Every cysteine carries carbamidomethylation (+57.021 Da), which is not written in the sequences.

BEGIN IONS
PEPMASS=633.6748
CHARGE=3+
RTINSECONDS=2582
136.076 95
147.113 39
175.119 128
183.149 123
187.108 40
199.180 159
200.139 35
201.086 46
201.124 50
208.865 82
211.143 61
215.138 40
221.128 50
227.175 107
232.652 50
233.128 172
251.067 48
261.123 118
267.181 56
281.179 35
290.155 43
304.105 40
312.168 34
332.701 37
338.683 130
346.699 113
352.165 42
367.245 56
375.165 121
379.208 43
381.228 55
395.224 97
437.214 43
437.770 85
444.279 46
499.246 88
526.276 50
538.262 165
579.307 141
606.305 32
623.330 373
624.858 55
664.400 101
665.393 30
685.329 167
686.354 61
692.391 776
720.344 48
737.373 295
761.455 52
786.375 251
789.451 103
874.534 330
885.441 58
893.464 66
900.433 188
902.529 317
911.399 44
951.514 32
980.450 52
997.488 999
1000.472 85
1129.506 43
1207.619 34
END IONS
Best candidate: IPRPPMPIPYNPFFGR (confident, 99%)
Calculated mass: 1898.0025 Da; Share of listed intensity explained: 68%; Backbone bonds with an ion: 14 of 15; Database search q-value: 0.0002; Precursor neutral mass: 1898.003 Da
What each peak is:
136.076 imm Y
175.119 y1
183.149 a2
211.143 b2
232.652 b4^2
233.128 PY-CO internal
261.123 PY internal
281.179 b5^2
312.168 y5^2
346.699 b6^2
352.165 FFG internal
367.245 b3
375.165 PYN internal
379.208 y3
395.224 b7^2
499.246 y8^2
526.276 y4
579.307 PRPPM internal
606.305 y5-NH3
623.330 y5
664.400 a6
692.391 b6
720.344 y6-NH3
737.373 y6
874.534 a8
893.464 y15^2
900.433 y7
902.529 b8
997.488 y8
1207.619 y10

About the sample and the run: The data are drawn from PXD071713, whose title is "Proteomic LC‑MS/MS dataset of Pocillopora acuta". Origin (species): Pocillopora acuta. Sample conditions: material: whole larvae (pool of 10); time: stage 4 settler. Proteins were subjected to digestion with trypsin. Spectra were recorded on Q Exactive HF using HCD fragmentation.